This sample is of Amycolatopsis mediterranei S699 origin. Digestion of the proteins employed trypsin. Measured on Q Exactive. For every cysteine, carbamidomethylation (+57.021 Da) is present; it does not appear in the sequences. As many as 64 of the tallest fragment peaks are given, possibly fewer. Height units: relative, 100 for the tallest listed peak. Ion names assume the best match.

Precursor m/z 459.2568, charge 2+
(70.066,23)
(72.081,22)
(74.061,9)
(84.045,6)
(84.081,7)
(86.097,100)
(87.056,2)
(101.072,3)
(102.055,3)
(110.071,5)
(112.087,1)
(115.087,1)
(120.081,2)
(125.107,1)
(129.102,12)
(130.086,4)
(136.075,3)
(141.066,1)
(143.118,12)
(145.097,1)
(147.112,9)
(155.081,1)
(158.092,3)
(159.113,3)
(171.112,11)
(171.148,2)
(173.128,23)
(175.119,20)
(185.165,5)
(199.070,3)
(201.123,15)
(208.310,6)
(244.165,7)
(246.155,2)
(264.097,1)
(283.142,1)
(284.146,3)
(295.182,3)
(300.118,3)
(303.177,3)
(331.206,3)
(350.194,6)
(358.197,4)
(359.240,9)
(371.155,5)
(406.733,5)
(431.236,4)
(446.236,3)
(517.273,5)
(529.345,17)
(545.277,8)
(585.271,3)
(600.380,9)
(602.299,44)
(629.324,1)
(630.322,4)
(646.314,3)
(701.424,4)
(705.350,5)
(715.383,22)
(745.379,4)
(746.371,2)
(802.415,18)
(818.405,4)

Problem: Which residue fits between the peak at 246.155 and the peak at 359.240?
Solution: Gap: 113.085 | Match: leucine or isoleucine (L/I) | Residue mass: 113.084

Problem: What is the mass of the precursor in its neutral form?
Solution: It comes to 916.499 Da, via (m/z − 1.00728) × 2.

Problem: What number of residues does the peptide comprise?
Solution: Peptide length = 9 residues.

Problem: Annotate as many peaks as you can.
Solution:
175.119: y1+
246.155: y2+
359.240: y3+
529.345: y5+
600.380: y6+
701.424: y7+
158.092: y1-NH3+
199.070: b2-H2O+
300.118: b3-H2O+
371.155: b4-H2O+
102.055: a1+
72.081: immonium V
74.061: immonium T
84.045: immonium E-H2O
86.097: immonium L/I
112.087: immonium R-NH3

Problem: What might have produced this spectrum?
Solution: ESTAAVIAR 0.99
Further peaks fit a co-eluting peptide: LSLGNQQR, charge 2, m/z 458.25; its peaks: b2+ 201.123, y2+ 303.177, y3+ 431.236, y4+ 545.277, y5+ 602.299, y6+ 715.383, y7+ 802.415